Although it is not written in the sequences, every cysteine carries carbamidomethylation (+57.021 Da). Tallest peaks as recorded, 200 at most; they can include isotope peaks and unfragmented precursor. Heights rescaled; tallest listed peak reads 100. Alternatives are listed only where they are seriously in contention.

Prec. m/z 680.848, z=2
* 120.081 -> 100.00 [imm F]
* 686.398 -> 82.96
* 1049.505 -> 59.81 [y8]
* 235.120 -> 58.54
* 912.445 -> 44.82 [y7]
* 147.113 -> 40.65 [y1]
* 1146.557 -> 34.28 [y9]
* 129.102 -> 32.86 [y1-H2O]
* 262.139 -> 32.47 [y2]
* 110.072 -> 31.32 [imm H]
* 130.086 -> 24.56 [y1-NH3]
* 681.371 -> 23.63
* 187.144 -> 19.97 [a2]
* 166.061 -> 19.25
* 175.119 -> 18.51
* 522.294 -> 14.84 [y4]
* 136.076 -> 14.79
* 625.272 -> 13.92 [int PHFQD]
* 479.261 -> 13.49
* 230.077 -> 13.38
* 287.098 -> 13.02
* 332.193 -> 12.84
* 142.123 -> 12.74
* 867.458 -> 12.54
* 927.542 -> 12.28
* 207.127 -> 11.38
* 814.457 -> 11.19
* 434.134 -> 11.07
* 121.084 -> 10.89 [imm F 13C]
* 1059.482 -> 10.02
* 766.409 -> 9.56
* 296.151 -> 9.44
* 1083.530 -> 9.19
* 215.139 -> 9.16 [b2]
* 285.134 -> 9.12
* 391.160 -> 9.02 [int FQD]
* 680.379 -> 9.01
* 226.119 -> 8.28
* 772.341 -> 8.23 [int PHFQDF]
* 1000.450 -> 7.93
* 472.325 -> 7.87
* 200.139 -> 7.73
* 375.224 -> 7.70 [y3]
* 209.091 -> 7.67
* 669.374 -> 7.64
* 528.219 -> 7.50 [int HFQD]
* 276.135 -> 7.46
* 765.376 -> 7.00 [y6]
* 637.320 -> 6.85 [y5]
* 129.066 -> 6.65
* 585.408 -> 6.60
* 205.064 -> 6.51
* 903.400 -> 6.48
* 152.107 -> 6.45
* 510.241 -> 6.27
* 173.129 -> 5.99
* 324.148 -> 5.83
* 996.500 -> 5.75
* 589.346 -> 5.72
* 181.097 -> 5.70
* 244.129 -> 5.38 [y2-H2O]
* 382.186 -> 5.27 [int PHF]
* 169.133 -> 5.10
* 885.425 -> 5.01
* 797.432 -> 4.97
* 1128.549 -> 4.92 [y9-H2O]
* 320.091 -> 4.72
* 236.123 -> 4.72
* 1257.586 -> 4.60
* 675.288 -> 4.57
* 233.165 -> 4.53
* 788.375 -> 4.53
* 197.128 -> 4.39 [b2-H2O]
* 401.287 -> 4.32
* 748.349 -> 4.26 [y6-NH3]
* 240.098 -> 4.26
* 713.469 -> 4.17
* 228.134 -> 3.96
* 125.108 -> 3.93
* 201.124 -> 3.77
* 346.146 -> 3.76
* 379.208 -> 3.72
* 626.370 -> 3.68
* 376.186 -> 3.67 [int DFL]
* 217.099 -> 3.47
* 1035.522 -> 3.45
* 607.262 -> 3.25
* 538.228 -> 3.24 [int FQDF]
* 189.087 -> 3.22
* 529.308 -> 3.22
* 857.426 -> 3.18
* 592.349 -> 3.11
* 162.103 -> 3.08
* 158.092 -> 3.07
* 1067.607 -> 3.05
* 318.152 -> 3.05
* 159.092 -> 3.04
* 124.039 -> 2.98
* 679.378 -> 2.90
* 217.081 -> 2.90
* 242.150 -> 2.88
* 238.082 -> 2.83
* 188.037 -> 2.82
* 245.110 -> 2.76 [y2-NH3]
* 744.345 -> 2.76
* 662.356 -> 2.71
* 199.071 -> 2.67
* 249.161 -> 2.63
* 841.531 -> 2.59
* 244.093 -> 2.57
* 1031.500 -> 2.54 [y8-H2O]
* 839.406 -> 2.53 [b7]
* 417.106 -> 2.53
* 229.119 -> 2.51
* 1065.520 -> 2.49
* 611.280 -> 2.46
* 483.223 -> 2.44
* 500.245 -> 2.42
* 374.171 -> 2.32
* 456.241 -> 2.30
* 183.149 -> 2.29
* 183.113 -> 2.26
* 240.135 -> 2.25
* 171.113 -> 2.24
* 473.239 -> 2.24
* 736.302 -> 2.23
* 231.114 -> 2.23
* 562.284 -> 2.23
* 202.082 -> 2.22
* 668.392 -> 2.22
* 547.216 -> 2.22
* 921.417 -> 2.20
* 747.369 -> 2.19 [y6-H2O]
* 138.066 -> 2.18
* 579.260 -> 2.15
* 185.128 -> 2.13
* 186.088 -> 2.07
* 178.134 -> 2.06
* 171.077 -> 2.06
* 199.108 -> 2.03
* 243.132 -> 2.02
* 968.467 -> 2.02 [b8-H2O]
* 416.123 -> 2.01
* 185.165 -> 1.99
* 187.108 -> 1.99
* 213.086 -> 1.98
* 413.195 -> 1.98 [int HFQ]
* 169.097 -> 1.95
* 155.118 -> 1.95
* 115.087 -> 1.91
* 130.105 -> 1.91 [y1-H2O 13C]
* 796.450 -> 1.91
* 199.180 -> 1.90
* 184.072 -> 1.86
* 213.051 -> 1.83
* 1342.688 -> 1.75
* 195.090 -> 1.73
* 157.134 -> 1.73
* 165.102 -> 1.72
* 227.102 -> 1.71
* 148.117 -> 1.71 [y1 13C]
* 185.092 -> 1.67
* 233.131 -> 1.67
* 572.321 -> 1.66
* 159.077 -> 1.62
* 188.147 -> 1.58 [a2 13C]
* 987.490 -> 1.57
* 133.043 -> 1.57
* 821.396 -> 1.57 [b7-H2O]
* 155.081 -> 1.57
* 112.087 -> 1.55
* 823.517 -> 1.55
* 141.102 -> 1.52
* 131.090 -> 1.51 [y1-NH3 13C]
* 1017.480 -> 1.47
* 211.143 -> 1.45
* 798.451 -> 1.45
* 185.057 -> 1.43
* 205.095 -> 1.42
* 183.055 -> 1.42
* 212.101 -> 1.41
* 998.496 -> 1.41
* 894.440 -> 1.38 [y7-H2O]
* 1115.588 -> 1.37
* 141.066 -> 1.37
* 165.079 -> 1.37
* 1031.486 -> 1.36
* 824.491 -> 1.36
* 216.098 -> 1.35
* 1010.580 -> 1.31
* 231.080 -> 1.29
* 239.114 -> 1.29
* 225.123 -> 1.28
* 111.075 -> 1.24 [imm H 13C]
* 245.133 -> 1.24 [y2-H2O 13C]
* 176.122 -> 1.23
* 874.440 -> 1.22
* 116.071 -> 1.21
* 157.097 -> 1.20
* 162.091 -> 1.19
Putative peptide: LTPHFQDFLDK
Probability correct: 0.99
Modified residues: none
Monoisotopic mass: 1359.6823 Da
Bond coverage: 9 of 10
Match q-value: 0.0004
Source protein: non-specific serine/threonine protein kinase (LOC118281939, A0A2H1WZB5)
Position in protein: 443-453
Observed mass: 1359.681 Da
Stretches of unproven order: L1-T2

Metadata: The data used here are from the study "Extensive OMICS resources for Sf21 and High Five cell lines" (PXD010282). The study covers Spodoptera frugiperda and Trichoplusia ni. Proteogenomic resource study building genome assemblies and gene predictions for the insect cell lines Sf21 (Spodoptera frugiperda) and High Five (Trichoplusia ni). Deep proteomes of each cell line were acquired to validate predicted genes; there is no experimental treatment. The sample: strain: Sf21; material: cells; extract: tryptic peptides, high pH reversed-phase prefractionated; method: MaxQuant Andromeda peak list, HCD FTMS. Proteolysis: trypsin. Where isotope peaks gave a fragment's charge, it was converted to its singly charged m/z.